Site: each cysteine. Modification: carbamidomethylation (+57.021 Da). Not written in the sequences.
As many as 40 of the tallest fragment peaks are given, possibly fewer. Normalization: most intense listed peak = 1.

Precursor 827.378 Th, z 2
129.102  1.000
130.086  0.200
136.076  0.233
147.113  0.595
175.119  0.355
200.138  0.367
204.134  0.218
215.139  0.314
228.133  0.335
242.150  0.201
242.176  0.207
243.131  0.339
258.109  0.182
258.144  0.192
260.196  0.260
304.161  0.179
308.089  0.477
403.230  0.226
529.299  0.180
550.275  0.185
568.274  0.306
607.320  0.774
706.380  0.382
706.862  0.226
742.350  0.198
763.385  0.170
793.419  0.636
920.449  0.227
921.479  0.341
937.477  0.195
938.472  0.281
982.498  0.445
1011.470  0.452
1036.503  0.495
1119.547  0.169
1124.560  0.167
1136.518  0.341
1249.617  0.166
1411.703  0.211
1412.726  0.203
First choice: IENNM[Oxidation]DQSVGFVER (prob. 99%)
PTMs: oxidation on M5
Calculated monoisotopic mass: 1652.7464 Da
Matched intensity: 33%
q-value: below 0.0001
Peak identities: [(175.119, "y1"), (215.139, "a2"), (243.131, "b2"), (304.161, "y2"), (403.230, "y3"), (607.320, "y5"), (706.380, "y6"), (793.419, "y7"), (921.479, "y8"), (1036.503, "y9"), (1119.547, "y10-64")]

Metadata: Sample organism: Danio rerio. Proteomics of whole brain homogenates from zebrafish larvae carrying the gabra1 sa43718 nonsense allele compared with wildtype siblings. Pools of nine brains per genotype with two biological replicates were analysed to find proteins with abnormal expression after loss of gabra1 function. Sample details: material: whole brain homogenate. enzyme=trypsin. What were the spectra measured on? Q Exactive.